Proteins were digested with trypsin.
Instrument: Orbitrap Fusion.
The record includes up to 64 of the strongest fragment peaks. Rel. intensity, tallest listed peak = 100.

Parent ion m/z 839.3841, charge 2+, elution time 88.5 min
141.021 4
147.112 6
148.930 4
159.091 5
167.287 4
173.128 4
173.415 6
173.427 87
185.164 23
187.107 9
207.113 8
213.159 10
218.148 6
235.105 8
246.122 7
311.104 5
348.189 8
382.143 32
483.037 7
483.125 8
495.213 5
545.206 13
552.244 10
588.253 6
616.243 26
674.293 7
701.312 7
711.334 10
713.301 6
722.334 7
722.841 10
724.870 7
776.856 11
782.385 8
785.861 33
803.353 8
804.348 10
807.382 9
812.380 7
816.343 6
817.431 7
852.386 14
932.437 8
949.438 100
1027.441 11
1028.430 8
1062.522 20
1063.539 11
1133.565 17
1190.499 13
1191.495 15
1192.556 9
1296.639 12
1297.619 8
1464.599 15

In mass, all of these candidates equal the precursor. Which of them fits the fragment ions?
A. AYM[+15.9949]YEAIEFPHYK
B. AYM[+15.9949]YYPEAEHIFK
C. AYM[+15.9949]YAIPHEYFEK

C fits best. Matched b and y ions by option: 7 for A, 7 for B and 11 for C.

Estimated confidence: almost certain
Matched peaks: y1 = 147.112 | a2 = 207.113 | b2 = 235.105 | int(YAI) = 348.189 | b3 = 382.143 | b4 = 545.206 | b5-CH4SO = 552.244 | b5 = 616.243 | int(PHEYF) = 674.293 | y11(2+) = 722.334 | y11(2+) isotope = 722.841 | parent-CH4SO(2+) = 807.382 | y6 = 852.386 | y7 = 949.438 | y8 = 1062.522 | y9 = 1133.565 | y10 = 1296.639